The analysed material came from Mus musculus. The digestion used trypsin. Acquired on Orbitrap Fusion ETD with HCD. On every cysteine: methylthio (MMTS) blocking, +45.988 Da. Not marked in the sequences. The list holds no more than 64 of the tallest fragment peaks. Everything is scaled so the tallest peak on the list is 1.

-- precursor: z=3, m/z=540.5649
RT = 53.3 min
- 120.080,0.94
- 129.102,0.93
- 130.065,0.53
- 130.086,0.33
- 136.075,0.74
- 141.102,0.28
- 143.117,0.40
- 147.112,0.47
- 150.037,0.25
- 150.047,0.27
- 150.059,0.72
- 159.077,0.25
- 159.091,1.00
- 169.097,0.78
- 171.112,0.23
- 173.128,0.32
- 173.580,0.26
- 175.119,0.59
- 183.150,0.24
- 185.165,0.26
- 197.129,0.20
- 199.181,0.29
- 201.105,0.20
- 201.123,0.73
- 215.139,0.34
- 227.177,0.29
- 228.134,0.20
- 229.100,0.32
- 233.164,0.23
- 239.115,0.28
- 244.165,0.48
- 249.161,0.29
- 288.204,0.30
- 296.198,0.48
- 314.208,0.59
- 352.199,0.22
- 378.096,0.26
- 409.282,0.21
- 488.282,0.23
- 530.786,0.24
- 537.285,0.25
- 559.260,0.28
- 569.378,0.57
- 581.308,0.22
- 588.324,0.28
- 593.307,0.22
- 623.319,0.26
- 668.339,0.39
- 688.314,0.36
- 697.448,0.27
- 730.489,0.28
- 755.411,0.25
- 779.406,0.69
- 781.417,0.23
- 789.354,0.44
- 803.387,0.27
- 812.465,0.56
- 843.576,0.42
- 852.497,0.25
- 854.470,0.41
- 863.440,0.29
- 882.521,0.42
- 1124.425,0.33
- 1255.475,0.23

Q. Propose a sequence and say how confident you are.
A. PAVPMCWTEGHMSK - confident, 99%

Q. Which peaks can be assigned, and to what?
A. {"129.102": "y1-H2O", "130.086": "y1-NH3", "141.102": "a2", "147.112": "y1", "159.091": "imm(W)", "169.097": "b2", "559.260": "y5", "688.314": "y6", "789.354": "y7", "1124.425": "y9", "1255.475": "y10"}

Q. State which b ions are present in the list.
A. b2.

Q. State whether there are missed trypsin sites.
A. Zero.

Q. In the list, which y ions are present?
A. y1, y5, y6, y7, y9 and y10.